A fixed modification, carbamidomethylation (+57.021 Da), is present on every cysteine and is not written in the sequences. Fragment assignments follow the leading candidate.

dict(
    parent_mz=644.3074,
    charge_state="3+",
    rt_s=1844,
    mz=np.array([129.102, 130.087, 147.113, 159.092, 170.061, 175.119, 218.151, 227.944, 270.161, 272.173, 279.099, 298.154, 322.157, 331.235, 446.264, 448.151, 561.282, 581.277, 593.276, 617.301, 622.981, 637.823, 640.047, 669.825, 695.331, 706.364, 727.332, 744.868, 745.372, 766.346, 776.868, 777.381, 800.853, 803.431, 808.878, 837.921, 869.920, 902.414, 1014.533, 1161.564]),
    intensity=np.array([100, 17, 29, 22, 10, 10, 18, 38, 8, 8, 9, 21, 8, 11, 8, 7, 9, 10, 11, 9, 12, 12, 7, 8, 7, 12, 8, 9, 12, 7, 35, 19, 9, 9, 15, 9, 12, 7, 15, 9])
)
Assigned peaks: 147.113 -> y(1) +K, 218.151 -> y(2) +A, 331.235 -> y(3) +L, 446.264 -> y(4) +D, 561.282 -> y(5) +D, 803.431 -> y(7) +NK, 669.825 -> y(11)^2, 727.332 -> y(12)^2 +D, 808.878 -> y(13)^2 +Y, 593.276 -> b(4), 706.364 -> b(5) +L, 800.853 -> b(12)^2, 129.102 -> y(1)-18, 130.087 -> y(1)-17, 1014.533 -> y(9)-64, 1161.564 -> y(10)-64, 637.823 -> y(11)-64^2, 776.868 -> y(13)-64^2, 298.154 -> b(2)-17, 622.981 -> parent-64^3, 159.092 -> imm. W
ID: KWYDLM[Oxidation]M[Oxidation]QNKDDLAK
Assignment confidence: very high
Modified residues: oxidation on M6 and oxidation on M7 | Mass error: +2.0 ppm | Intensity explained: 65% | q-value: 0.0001

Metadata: The study's record names Mus musculus and Heterocephalus glaber. Conditions of this sample: extract: in-gel tryptic digest. The peptides come from proteins digested with trypsin. Acquired on Orbitrap Exploris 480 with HCD.